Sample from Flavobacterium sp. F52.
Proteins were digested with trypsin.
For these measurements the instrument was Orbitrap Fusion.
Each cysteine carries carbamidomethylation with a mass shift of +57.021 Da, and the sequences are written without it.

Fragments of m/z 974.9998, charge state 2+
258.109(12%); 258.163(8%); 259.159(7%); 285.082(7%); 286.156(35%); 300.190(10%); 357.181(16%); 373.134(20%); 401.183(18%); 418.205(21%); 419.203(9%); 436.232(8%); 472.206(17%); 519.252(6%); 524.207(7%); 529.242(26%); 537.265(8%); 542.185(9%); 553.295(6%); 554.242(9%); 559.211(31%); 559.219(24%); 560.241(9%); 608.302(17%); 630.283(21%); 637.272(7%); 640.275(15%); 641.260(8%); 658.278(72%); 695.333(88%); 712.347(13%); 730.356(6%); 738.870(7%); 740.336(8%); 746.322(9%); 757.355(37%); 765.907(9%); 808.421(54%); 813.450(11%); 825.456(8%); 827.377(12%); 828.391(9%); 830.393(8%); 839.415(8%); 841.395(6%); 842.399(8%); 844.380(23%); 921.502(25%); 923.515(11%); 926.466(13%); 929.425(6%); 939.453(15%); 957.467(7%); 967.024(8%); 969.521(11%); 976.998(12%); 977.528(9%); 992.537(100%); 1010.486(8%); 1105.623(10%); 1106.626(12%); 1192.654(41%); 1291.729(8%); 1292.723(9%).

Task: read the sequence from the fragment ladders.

Precursor m/z = 974.9998, charge = 2+, neutral mass = 1947.985 Da.

y series from the C-terminal end, starting value H2O + H+ (19.018):
y(n) 537.265: +518.247 = a gap that this step does not resolve
y(n) 608.302: +71.037 = A
y(n) 695.333: +87.031 = S
y(n) 808.421: +113.088 = L/I
y(n) 921.502: +113.081 = L/I
y(n) 992.537: +71.035 = A
y(n) 1105.623: +113.086 = L/I
y(n) 1192.654: +87.031 = S
y(n) 1291.729: +99.075 = V
MH+ minus the last y ion: 657.26 = a gap that this step does not resolve

The b ladder begins at 1.007 (a proton) and is read from the N-terminus:
b2 286.156: +285.149 = a mass that would fit E + R, or V + W
b3 401.183: +115.027 = D
b4 529.242: +128.059 = Q
b5 658.278: +129.036 = E
b6 757.355: +99.077 = V
b7 844.380: +87.025 = S
b8 957.467: +113.087 = L/I

Sequence with mass gaps: {285.149}DQEVSLALLSA{518.247}. Each L may be isoleucine.

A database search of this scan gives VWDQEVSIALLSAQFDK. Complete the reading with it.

- VW: calculated 285.148, observed 285.149
- QFDK: calculated 518.249, observed 518.247
The whole peptide comes to 1947.994 Da, against 1947.985 measured.

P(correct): 99%
Fragment assignments: 258.109: internal QE, 258.163: a2, 286.156: b2, 300.190: internal VSI, 373.134: internal DQE, 401.183: b3, 472.206: internal DQEV, 519.252: y4-H2O, 529.242: b4, 537.265: y4, 559.211: internal WDQE, 608.302: y5, 630.283: a5, 640.275: b5-H2O, 641.260: b5-NH3, 658.278: b5, 695.333: y6, 757.355: b6, 765.907: y14-H2O^2+, 808.421: y7, 844.380: b7, 921.502: y8, 939.453: b8-H2O, 957.467: b8, 992.537: y9, 1010.486: b9-H2O, 1105.623: y10, 1106.626: y10 isotope, 1192.654: y11, 1291.729: y12, 1292.723: y12 isotope